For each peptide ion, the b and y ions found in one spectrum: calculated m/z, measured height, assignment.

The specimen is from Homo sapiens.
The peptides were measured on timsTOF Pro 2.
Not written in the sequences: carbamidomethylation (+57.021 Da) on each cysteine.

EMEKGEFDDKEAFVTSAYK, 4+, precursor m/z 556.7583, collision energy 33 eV
310.176	98	y2+
381.213	84	y3+
468.245	98	y4+
518.228	64	b4+
569.293	100	y5+
575.249	65	b5+
605.258	81	b10++
668.361	80	y6+
704.292	78	b6+
705.298	67	b12++
760.867	53	y13++
815.430	53	y7+
825.388	47	y14++
851.360	67	b7+
1015.509	41	y9+
1081.414	76	b9+

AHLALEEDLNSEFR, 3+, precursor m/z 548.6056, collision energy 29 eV
322.187	54	y2+
393.224	75	b4+
451.230	89	y3+
506.309	65	b5+
538.262	64	y4+
635.351	50	b6+
652.305	100	y5+
764.394	65	b7+
765.389	38	y6+
879.421	41	b8+
880.416	40	y7+
992.505	10	b9+
1009.458	28	y8+

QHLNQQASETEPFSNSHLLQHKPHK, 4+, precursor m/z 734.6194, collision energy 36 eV
311.159	53	b5++
375.188	42	b6++
379.209	53	b3+
381.224	73	y3+
410.707	49	b7++
493.252	53	b4+
509.319	45	y4+
569.268	49	b10++
621.310	52	b5+
646.378	32	y5+
713.389	55	y12++
749.369	42	b6+
774.437	73	y6+
786.923	28	y13++
820.406	100	b7+
835.450	44	y14++
887.521	42	y7+
899.971	56	y15++
907.438	35	b8+
950.495	49	y16++
1015.016	30	y17++
1036.481	56	b9+
1058.532	32	y18++
1094.051	34	y19++
1137.528	35	b10+
1137.664	29	y9+
1224.696	35	y10+
1266.571	24	b11+